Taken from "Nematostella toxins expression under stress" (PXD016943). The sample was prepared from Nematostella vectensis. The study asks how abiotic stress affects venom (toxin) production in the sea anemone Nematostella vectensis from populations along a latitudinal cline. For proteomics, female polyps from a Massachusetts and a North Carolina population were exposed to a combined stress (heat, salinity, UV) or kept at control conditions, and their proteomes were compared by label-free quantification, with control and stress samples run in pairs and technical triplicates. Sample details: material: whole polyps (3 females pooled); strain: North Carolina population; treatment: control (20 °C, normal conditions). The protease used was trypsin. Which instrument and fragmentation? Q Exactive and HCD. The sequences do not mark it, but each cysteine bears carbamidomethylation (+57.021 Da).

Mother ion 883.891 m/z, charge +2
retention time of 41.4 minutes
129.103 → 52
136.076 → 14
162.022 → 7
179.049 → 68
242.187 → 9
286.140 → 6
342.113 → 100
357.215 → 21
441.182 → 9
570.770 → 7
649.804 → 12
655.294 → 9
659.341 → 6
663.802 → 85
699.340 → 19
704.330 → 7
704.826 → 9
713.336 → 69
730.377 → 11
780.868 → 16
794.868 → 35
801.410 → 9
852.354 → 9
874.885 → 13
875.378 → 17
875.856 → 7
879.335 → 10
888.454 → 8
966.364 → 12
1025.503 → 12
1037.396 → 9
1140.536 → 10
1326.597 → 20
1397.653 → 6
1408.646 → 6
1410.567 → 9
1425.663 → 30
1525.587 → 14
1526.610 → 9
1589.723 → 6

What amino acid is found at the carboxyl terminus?
Cysteine (C).

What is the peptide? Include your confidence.
1) KLDSTNAASHDGEVYC [0.99]

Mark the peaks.
Imm-Y (136.076); y1 (179.049); b2 (242.187); int(GEV) (286.140); y2 (342.113); b3 (357.215); y3 (441.182); b11^2 (570.770); b13-17^2 (655.294); b6 (659.341); b13^2 (663.802); b14-18^2 (704.330); b14-17^2 (704.826); b14^2 (713.336); b7 (730.377); b15^2 (794.868); b8 (801.410); parent-18^2 (874.885); parent-17^2 (875.378); y7 (879.335); b9 (888.454); y8 (966.364); b10 (1025.503); y9 (1037.396); b11 (1140.536); b13 (1326.597); b14-17 (1408.646); y13 (1410.567); b14 (1425.663); y14 (1525.587)

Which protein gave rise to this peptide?
LIM zinc-binding domain-containing protein (NEMVEDRAFT_v1g214299, A7SLW0), residues 37 to 52; the same sequence is also encoded elsewhere (other genes: 2).

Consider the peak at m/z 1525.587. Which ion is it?
The peak at m/z 1525.587 is the ion y14, which here means the last 14 residues (DSTNAASHDGEVYC), charge 1+.